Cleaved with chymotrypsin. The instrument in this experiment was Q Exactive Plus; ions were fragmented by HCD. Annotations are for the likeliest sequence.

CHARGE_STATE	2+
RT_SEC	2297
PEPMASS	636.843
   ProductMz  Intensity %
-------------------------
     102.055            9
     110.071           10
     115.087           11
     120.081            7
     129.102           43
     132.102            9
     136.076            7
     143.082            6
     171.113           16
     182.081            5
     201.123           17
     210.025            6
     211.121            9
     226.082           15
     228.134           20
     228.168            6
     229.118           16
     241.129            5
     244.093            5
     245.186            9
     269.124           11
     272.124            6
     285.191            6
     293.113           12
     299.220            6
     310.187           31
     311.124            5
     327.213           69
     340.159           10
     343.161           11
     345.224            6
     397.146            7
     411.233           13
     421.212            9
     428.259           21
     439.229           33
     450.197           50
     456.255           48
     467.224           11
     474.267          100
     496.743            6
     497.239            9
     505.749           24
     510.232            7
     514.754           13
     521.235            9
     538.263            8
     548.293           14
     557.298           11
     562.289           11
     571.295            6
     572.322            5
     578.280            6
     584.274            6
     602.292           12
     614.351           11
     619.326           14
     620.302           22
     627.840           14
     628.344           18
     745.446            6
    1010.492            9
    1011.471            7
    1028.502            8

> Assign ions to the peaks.
132.10: y1 +L
245.19: y2 +I
745.45: y6
572.32: y10(2+)
244.09: b2 +EN
1028.50: b9
514.75: b9(2+)
571.30: b10(2+) +I
226.08: b2-H2O
397.15: b4-H2O
510.23: b5-H2O
1010.49: b9-H2O
1011.47: b9-NH3
505.75: b9-H2O(2+)
562.29: b10-H2O(2+)
102.06: a1
627.84: precursor-H2O(2+)
628.34: precursor-H2O(2+) 13C

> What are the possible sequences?
ENGNLKEKDIL
Estimated confidence: 0.99

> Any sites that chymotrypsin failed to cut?
1, on the C-terminal side of L5.

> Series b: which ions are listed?
b2, b9 and b10.

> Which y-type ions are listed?
y1, y2, y6 and y10.